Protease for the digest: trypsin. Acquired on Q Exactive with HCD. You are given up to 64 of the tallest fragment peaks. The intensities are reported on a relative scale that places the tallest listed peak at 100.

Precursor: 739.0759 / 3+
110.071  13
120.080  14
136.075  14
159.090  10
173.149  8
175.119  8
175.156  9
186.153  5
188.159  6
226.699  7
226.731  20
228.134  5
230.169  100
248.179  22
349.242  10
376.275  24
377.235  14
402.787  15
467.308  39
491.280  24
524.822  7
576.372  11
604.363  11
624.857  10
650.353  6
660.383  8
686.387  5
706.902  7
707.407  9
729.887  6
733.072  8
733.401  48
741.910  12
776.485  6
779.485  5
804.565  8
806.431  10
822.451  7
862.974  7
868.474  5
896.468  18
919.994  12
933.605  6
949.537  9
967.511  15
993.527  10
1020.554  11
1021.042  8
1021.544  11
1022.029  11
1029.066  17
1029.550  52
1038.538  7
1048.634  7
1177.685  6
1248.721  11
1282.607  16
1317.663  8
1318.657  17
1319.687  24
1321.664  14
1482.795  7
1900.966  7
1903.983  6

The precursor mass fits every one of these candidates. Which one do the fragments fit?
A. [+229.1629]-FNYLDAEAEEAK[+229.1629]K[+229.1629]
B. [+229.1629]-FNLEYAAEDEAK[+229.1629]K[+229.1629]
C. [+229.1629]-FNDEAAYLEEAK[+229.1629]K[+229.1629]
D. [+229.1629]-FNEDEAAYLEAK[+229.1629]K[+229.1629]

Choose B, [+229.1629]-FNLEYAAEDEAK[+229.1629]K[+229.1629]. How many b and y ions does each candidate match? 10 for A, 24 for B, 10 for C and 10 for D.

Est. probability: 0.99
Marked peaks: 376.275 = y1 | 804.565 = y3 | 402.787 = y3^2 | 933.605 = y4 | 467.308 = y4^2 | 1048.634 = y5 | 524.822 = y5^2 | 1177.685 = y6 | 1248.721 = y7 | 624.857 = y7^2 | 660.383 = y8^2 | 1482.795 = y9 | 741.910 = y9^2 | 806.431 = y10^2 | 862.974 = y11^2 | 919.994 = y12^2 | 377.235 = b1 | 491.280 = b2 | 604.363 = b3 | 733.401 = b4 | 896.468 = b5 | 967.511 = b6 | 1038.538 = b7 | 1282.607 = b9 | 349.242 = a1 | 576.372 = a3 | 868.474 = a5 | 733.072 = precursor-H2O^3 | 228.134 = NL internal | 120.080 = imm. F | 136.075 = imm. Y | 230.169 = intact tag